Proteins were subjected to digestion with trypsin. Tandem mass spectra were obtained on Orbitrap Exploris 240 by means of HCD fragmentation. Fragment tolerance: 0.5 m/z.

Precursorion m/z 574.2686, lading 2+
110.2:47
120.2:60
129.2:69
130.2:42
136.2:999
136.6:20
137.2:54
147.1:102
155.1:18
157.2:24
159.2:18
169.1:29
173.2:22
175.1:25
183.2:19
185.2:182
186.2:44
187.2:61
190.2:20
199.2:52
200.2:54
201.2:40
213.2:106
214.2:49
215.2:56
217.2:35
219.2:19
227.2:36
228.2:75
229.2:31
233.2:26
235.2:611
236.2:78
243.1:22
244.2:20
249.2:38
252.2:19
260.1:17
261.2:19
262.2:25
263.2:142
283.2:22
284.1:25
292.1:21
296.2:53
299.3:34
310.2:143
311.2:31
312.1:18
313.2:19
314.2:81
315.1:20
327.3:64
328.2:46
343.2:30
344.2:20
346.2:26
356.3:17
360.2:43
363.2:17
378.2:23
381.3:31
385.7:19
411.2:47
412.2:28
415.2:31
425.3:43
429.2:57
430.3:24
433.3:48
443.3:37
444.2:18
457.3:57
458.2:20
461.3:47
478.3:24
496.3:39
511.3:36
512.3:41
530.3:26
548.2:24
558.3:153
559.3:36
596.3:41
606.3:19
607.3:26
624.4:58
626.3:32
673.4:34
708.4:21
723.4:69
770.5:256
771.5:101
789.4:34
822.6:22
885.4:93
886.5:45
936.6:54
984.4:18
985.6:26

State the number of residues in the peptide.
It contains 9 residues.

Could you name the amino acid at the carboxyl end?
Lysine, i.e. K.

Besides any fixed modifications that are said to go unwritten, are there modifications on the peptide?
None to report.

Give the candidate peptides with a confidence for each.
YVDPDTFYK
Match confidence: very strong, 99%
Competing matches: -

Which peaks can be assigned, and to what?
y1 147.1, a2 235.2, b2 263.2, y2 310.2, b3-H2O 360.2, b3 378.2, y4 558.3, y4+i 559.3, y6 770.5, y6+i 771.5, y7 885.4, y7+i 886.5

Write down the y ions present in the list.
y1, y2, y4, y6 and y7.

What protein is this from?
Hemocytin isoform X1 (LOC411597, A0A7M7GRN2), residues 978 to 986.

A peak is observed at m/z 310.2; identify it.
mz=310.2; ion=y2; description=the last 2 residues (YK), charge 1+